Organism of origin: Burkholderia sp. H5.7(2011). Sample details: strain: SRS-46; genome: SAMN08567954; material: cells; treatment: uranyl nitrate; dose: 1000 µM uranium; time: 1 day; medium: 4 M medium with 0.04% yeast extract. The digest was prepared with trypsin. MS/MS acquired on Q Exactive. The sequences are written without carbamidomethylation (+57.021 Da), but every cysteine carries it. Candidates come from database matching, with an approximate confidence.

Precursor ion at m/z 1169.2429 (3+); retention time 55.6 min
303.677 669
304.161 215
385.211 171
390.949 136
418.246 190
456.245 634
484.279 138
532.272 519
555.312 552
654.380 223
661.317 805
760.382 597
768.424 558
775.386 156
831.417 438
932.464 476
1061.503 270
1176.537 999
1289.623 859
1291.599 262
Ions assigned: 304.161 [y2]; 532.272 [y4]; 661.317 [y5]; 760.382 [y6]; 831.417 [y7]; 932.464 [y8]; 1061.503 [y9]; 1176.537 [y10]; 1289.623 [y11]; 456.245 [b5]; 555.312 [b6]; 654.380 [b7]; 768.424 [b8]; 385.211 [VADV internal]
Possible sequences:
#1 VAVADVVNPETQETLYESGTLLDETAVEDIER	probable
Modifications: none
Molecular formula: C150H241N37O59
Monoisotopic mass: 3504.6995 Da
Share of listed intensity explained: 83%
Cleavages seen: 13 of 31
Source protein: DNA-directed RNA polymerase subunit beta' (rpoC, A0A1B4LE25)
Residues the ladder does not order: V1-D5, P9-L21, D29-I30, E31-R32